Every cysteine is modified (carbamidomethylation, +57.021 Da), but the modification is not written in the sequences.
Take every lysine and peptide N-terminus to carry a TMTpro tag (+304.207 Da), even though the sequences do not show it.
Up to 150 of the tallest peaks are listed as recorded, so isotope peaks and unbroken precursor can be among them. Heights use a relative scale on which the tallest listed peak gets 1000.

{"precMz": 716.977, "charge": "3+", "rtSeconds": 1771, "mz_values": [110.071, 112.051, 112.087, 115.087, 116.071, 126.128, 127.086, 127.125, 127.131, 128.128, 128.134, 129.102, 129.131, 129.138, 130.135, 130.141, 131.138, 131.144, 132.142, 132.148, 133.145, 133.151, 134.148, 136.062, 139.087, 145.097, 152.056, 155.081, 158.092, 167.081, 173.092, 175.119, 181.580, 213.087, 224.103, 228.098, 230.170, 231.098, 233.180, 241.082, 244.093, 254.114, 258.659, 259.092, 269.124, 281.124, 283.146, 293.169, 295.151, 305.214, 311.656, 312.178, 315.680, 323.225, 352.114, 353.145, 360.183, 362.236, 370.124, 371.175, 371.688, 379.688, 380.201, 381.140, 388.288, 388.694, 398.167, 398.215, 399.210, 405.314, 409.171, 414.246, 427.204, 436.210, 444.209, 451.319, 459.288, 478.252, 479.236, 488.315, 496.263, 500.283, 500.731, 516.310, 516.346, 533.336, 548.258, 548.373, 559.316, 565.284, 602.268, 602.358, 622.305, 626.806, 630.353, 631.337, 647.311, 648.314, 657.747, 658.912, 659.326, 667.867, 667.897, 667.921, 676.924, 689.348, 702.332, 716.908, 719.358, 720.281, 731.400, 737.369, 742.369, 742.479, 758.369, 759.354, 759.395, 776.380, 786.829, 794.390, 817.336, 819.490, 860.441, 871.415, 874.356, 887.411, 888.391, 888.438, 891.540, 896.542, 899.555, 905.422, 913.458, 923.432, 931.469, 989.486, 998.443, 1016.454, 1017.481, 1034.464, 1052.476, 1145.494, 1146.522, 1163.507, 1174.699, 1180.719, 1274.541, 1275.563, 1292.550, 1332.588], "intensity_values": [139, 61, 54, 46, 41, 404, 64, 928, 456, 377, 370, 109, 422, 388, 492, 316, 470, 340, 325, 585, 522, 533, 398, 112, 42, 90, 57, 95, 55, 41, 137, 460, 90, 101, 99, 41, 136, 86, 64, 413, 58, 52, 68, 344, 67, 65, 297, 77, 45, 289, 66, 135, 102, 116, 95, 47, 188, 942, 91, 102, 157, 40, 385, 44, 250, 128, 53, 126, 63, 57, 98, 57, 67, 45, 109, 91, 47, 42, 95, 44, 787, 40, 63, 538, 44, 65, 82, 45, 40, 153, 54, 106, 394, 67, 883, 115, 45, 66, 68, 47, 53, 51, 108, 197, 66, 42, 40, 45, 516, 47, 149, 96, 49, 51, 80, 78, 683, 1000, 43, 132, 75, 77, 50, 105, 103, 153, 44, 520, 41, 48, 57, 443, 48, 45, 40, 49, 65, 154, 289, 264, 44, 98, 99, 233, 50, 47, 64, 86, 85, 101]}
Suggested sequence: GPGNEEEEEGPGS[Phospho]PSHR
Reliability: confident
Bond coverage: 15 of 16
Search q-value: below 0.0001
Taxon: Homo sapiens
Stretches of unproven order: G12-S13
Peak labels:
y1 175.12
y2 312.18
y3 399.21
y4 496.26
y6 720.28
y7 817.34
y7^2 409.17
y8 874.36
b1 362.24
b2 459.29
b3 516.31
b4 630.35
b5 759.40
b6 888.44
b7 1017.48
b8 1146.52
b9 1275.56
b10 1332.59
y1-NH3 158.09
y2-NH3 295.15
y4-H2O 478.25
y4-NH3 479.24
y5-H3PO4 565.28
y5-H3PO4^2 283.15
y6-H3PO4 622.31
y6-H3PO4^2 311.66
y7-H3PO4 719.36
y7-H3PO4^2 360.18
y8-H3PO4 776.38
y8-H3PO4^2 388.69
y9-H3PO4 905.42
y10-H3PO4 1034.46
y11-H3PO4 1163.51
y12-H3PO4 1292.55
b5-NH3 742.37
b6-NH3 871.42
a3 488.32
a4 602.36
a5 731.40
a6 860.44
a7 989.49
internal PG-CO 127.09
internal PG 155.08
internal EE-CO 231.10
internal EE-H2O 241.08
internal NE 244.09
internal EE 259.09
internal PGN 269.12
internal PGNE 398.17
H immonium 110.07
R-NH3 immonium 112.09
cleaved tag 305.21
tag reporter 126.13
tag reporter 127.13
tag reporter 127.13
tag reporter 128.13
tag reporter 128.13
tag reporter 129.13
tag reporter 129.14
tag reporter 130.14
tag reporter 130.14
tag reporter 131.14
tag reporter 131.14
tag reporter 132.14
tag reporter 132.15
tag reporter 133.15
tag reporter 133.15
tag reporter 134.15

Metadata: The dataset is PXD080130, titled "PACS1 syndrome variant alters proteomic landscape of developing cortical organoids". The biological material was derived from Homo sapiens. Sample conditions: material: cortical organoids. The digest was prepared with trypsin. Spectra were recorded on Orbitrap Fusion Lumos using HCD fragmentation.